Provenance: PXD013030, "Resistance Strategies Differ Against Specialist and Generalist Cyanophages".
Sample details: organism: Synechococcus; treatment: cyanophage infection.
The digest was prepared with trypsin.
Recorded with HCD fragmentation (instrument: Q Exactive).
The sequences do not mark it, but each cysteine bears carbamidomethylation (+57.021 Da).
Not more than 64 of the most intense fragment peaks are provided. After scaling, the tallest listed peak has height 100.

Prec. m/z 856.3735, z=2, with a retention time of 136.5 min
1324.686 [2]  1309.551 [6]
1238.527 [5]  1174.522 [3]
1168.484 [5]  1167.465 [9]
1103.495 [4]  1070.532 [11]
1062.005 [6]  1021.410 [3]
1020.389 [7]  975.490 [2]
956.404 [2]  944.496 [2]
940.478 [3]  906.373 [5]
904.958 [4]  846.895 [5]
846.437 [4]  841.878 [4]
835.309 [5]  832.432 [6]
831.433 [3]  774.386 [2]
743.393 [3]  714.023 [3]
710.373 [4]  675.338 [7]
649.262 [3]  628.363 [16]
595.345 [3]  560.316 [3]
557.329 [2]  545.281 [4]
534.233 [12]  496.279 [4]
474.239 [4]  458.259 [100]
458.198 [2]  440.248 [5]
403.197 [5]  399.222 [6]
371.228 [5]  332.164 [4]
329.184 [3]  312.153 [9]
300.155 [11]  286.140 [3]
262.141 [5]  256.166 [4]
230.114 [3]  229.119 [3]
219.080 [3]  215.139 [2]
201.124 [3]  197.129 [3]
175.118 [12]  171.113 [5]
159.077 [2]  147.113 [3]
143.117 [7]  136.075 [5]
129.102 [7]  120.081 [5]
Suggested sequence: AALM(ox)AAFNAADDPM(ox)DR
Confidence: confident, 99%
Modifications: oxidation on M4 and oxidation on M14 | Elemental formula: C70H110N20O26S2 | Observed mass: 1710.732 Da
Peak labels: immonium F (120.08) | y1 (175.12) | b3 (256.17) | int. ALM(ox) (332.16) | b4 (403.20) | b5 (474.24) | y4 (534.23) | b6 (545.28) | y5 (649.26) | y7 (835.31) | y8 (906.37) | y9-CH4SO (956.40) | y9 (1020.39) | y10 (1167.47) | y11 (1238.53) | y12 (1309.55)